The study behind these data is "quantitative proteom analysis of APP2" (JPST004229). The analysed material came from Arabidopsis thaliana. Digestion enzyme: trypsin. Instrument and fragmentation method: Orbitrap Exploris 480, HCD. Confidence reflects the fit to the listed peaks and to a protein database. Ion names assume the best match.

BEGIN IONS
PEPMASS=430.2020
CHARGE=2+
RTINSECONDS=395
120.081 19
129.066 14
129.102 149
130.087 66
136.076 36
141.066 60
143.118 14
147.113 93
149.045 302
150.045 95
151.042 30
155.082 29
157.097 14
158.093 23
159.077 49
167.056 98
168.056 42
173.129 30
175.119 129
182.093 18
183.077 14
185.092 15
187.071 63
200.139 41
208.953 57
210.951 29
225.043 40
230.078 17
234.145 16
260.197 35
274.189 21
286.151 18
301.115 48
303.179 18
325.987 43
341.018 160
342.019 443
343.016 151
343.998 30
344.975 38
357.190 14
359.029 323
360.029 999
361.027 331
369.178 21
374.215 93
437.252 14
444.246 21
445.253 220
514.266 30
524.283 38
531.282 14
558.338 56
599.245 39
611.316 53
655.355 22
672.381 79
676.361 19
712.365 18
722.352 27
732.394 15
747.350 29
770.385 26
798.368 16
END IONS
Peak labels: immonium Y 136.076 | y1-17 158.093 | y1 175.119 | b2-64 185.092 | y2 274.189 | y3 437.252 | y4 524.283 | y5 611.316 | y6 712.365
Putative peptide: M[+15.9949]TSSYVR, probability 0.90
Precursor error: -1.3 ppm; Bond coverage: 6 of 6; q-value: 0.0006; Observed mass: 858.389 Da; Residues whose order the peaks leave open: none